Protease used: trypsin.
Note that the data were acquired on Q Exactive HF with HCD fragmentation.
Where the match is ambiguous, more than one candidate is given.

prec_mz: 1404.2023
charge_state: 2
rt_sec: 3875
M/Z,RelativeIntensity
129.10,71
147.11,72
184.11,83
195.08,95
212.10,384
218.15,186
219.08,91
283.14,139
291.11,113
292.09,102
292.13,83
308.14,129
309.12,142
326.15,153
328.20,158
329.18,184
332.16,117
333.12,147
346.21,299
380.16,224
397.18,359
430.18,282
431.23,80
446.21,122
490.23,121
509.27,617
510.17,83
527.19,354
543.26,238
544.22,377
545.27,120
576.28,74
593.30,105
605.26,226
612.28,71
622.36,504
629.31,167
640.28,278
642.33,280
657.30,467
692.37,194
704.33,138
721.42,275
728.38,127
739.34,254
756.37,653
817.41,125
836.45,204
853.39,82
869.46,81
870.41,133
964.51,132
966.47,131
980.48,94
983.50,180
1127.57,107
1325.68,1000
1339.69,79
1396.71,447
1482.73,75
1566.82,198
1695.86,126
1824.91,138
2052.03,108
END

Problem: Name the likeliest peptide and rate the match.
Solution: NPNAM(ox)LVNLEEGLAPTYQDVLYQAK
Confidence: almost certain
Also possible: n/a

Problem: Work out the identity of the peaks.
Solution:
147.11 → y(1)+
218.15 → y(2)+
346.21 → y(3)+
509.27 → y(4)+
622.36 → y(5)+
721.42 → y(6)+
836.45 → y(7)+
964.51 → y(8)+
1127.57 → y(9)+
1325.68 → y(11)+
1396.71 → y(12)+
1566.82 → y(14)+
1695.86 → y(15)+
1824.91 → y(16)+
2052.03 → y(18)+
212.10 → b(2)+
326.15 → b(3)+
397.18 → b(4)+
544.22 → b(5)+
657.30 → b(6)+
756.37 → b(7)+
870.41 → b(8)+
983.50 → b(9)+
1482.73 → b(14)+
129.10 → y(1)-H2O+
328.20 → y(3)-H2O+
329.18 → y(3)-NH3+
195.08 → b(2)-NH3+
308.14 → b(3)-H2O+
309.12 → b(3)-NH3+
380.16 → b(4)-NH3+
527.19 → b(5)-NH3+
593.30 → b(6)-CH4SO+
640.28 → b(6)-NH3+
692.37 → b(7)-CH4SO+
739.34 → b(7)-NH3+
853.39 → b(8)-NH3+
966.47 → b(9)-NH3+
184.11 → a(2)+
629.31 → a(6)+
728.38 → a(7)+
219.08 → AM(ox) internal
283.14 → PNA internal
292.13 → YQ internal
332.16 → AM(ox)L internal
333.12 → NAM(ox) internal
430.18 → PNAM(ox) internal
431.23 → AM(ox)LV internal
446.21 → NAM(ox)L internal
490.23 → PTYQ internal
543.26 → PNAM(ox)L internal
605.26 → PTYQD internal
642.33 → PNAM(ox)LV internal
704.33 → PTYQDV internal